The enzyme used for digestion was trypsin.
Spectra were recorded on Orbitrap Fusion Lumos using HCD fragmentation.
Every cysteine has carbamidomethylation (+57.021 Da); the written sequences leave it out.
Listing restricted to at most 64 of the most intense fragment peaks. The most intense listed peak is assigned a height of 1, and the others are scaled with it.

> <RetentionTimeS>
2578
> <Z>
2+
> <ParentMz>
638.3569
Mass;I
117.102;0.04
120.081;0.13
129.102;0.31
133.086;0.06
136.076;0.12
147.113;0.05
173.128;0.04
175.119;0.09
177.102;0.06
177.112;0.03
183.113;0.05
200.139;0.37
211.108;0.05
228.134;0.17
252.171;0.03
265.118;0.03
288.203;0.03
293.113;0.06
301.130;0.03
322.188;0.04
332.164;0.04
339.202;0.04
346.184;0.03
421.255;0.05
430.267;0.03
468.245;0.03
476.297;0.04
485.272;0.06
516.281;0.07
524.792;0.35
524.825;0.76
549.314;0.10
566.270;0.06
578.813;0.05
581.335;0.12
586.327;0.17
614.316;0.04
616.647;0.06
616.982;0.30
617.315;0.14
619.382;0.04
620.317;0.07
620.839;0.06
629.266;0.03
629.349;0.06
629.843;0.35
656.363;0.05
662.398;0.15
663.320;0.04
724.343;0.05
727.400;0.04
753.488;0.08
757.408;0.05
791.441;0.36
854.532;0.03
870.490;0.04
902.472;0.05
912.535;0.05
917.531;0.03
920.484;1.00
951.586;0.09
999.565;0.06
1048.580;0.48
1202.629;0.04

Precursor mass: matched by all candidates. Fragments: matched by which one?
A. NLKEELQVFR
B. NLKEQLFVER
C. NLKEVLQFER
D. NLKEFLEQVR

A
Per candidate, the matched b and y ions number 14 for A, 8 for B, 8 for C and 8 for D.

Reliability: firm
Peak assignments: {"120.081": "F immonium", "175.119": "y1", "200.139": "a2", "211.108": "b2-NH3", "228.134": "b2", "322.188": "y2", "339.202": "b3-NH3", "421.255": "y3", "468.245": "b4-NH3", "485.272": "b4", "516.281": "y8-NH3^2", "524.792": "y8^2", "549.314": "y4", "581.335": "y9^2", "614.316": "b5", "629.349": "prec-H2O^2", "629.843": "prec-NH3^2", "662.398": "y5", "727.400": "b6", "791.441": "y6", "902.472": "y7-H2O", "920.484": "y7", "1048.580": "y8"}